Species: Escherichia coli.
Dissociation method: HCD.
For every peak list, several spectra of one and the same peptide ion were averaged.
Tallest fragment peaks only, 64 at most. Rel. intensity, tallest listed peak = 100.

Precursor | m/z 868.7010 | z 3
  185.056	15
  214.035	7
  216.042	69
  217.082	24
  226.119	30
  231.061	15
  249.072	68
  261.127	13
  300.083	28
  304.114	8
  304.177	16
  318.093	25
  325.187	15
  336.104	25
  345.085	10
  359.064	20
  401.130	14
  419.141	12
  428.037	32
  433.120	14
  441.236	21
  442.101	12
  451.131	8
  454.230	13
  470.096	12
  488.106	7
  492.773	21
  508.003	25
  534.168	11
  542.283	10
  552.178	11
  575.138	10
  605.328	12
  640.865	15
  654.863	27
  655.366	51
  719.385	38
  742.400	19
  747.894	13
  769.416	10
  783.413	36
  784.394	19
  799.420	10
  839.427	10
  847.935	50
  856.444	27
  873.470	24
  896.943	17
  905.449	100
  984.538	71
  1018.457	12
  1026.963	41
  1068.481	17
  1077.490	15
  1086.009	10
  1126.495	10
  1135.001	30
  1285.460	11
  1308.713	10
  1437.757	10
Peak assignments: 249.072 [y2], 336.104 [y3], 451.131 [y4], 552.178 [y5], 304.177 [b2], 441.236 [b3], 542.283 [b4], 655.366 [b5], 742.400 [b6], 799.420 [b7], 856.444 [b8], 984.538 [b9], 492.773 [b9(2+)], 605.328 [b11(2+)], 1308.713 [b12], 654.863 [b12(2+)], 1437.757 [b13], 719.385 [b13(2+)], 747.894 [b14(2+)], 783.413 [b15(2+)], 847.935 [b16(2+)], 905.449 [b17(2+)], 1026.963 [b18(2+)], 1077.490 [b19(2+)], 1135.001 [b20(2+)], 231.061 [y2-H2O], 318.093 [y3-H2O], 433.120 [y4-H2O], 534.168 [y5-H2O], 896.943 [b17-NH3(2+)], 1018.457 [b18-NH3(2+)], 1068.481 [b19-H2O(2+)], 1126.495 [b20-NH3(2+)], 217.082 [internal TD], 226.119 [internal PQ], 304.114 [internal TDS], 325.187 [internal PQV], 345.085 [internal Y(ph)T], 359.064 [internal DY(ph)], 419.141 [internal TDSD], 454.230 [internal PQVE], 470.096 [internal EDY(ph)-H2O], 488.106 [internal EDY(ph)], 575.138 [internal DY(ph)TD], 216.042 [immonium Y(ph)]
Likeliest peptide: RFHTLSGGKPQVEGAEDY(ph)TDSDD
Conf.: 0.98
PTMs: phosphorylation on Y18
Theoretical neutral mass: 2603.0813 Da
Matched intensity: 82%
From protein: Macrodomain Ori protein (maoP, P0ADN2)
Protein's organism: Escherichia coli
Order not fixed by the main ion series: R1-F2, P10-Q11